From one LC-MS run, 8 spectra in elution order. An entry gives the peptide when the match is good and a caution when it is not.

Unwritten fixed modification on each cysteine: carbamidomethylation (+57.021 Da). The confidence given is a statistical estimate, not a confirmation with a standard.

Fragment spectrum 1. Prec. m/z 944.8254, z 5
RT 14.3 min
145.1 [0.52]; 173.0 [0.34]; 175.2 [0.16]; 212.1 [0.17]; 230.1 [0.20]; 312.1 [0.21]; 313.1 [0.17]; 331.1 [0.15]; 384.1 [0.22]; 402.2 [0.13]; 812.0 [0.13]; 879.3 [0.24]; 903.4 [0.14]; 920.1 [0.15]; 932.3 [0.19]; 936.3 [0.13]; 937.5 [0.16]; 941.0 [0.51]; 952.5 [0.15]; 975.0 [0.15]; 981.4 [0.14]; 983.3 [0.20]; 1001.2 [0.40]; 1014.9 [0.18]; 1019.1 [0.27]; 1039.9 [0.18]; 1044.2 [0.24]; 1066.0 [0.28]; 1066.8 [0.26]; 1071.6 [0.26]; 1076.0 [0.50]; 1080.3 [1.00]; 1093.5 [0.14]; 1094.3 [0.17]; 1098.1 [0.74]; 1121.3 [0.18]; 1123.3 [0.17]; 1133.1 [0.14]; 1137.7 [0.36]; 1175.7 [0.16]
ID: unassigned

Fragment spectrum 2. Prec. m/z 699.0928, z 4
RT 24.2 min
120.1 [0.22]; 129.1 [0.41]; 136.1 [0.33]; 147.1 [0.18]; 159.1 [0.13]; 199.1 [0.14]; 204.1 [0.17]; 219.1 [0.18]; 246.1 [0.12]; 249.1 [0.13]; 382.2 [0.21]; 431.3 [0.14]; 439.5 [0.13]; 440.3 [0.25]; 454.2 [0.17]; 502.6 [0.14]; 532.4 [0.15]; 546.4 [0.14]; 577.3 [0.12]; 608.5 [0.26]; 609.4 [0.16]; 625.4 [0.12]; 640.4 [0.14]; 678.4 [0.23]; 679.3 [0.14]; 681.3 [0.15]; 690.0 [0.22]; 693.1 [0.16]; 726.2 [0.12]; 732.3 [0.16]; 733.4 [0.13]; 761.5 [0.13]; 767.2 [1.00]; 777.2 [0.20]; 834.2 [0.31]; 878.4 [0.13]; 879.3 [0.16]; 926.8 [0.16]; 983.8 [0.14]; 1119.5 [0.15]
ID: no peptide assigned

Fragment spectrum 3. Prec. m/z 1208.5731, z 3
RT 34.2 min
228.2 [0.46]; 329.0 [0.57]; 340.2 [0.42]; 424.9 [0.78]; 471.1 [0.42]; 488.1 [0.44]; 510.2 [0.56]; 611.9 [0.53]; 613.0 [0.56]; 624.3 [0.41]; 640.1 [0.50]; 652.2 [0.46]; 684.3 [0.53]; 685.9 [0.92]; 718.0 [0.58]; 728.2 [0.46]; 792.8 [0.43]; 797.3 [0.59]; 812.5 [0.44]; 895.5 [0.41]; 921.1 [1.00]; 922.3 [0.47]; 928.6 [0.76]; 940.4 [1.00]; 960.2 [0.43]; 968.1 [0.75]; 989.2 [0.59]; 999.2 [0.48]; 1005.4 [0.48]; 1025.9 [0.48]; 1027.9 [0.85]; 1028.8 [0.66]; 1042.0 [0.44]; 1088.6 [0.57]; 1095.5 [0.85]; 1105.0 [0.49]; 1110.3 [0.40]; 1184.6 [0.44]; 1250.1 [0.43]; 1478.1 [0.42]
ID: unknown

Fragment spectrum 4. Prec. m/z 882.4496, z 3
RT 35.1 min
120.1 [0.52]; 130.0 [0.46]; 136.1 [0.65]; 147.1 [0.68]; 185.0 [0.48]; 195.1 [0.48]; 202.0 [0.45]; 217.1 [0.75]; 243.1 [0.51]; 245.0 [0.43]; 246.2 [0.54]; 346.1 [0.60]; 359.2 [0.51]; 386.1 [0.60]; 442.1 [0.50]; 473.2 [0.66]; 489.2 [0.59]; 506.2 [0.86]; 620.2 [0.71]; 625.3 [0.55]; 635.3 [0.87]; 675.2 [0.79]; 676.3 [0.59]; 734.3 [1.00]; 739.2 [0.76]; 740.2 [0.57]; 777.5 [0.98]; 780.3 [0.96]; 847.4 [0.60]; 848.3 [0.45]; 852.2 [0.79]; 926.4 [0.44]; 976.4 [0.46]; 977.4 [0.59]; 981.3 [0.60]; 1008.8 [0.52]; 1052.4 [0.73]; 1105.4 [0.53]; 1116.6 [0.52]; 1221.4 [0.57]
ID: no reliable match

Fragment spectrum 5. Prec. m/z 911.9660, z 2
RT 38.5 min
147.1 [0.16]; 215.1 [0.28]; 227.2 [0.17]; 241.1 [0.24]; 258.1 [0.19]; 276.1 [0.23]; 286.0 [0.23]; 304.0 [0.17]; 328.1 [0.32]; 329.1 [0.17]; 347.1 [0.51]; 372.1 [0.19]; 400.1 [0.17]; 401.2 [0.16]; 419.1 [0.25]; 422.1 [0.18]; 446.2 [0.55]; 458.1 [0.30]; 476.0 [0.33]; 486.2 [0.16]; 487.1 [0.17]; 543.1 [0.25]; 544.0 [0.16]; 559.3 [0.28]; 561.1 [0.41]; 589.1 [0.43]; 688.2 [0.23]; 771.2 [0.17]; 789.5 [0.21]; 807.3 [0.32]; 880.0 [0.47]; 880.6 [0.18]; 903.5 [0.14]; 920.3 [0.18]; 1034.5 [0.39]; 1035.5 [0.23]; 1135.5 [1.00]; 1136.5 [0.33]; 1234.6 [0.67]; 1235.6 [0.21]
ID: none found

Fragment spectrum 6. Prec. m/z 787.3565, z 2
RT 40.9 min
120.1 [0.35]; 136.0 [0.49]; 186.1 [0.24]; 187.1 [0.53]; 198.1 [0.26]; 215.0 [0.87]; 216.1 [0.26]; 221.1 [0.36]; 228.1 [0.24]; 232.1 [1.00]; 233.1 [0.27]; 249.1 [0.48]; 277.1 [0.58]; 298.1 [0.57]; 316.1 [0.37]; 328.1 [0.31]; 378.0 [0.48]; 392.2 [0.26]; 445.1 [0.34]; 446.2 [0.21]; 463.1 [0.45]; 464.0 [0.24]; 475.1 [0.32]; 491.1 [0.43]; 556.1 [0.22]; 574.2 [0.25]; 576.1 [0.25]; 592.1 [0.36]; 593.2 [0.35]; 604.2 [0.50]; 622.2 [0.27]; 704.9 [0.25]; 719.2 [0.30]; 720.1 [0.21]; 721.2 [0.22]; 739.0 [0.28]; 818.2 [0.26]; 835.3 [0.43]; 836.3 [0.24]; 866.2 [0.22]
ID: no reliable match

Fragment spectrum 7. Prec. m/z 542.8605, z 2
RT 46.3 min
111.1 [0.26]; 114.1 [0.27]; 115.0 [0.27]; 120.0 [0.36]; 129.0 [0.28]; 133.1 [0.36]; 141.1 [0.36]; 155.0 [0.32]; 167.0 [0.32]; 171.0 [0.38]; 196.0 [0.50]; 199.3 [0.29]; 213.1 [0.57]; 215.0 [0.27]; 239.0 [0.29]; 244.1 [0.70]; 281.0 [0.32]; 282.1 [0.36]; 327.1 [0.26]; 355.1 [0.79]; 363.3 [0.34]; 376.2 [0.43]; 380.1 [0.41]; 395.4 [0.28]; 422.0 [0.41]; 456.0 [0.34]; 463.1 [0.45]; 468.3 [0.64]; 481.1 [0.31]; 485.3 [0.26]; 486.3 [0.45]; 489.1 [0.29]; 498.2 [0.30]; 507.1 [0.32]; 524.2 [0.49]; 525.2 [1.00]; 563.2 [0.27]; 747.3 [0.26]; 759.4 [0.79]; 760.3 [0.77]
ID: not identified

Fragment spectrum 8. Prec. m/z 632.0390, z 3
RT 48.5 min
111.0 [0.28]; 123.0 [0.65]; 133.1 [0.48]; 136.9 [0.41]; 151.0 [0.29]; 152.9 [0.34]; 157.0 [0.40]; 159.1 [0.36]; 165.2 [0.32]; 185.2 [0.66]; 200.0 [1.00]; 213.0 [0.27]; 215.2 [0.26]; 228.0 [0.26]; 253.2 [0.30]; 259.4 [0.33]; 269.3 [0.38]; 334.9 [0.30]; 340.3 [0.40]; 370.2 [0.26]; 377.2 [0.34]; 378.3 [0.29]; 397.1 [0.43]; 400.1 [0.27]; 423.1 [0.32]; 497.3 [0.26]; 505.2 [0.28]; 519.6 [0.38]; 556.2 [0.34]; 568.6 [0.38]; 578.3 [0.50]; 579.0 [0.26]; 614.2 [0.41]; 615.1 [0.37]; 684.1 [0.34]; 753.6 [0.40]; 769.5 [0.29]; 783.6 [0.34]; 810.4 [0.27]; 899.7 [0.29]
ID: unassigned

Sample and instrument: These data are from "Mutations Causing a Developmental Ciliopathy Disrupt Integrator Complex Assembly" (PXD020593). Organisms in this study: Drosophila melanogaster and Homo sapiens. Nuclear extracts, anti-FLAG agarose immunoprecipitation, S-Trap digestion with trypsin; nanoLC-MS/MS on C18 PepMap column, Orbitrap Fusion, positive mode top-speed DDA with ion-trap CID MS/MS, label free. Enzyme: trypsin. Data acquired on Orbitrap Fusion. Fragment masses are of low resolution, good to about 0.5 m/z.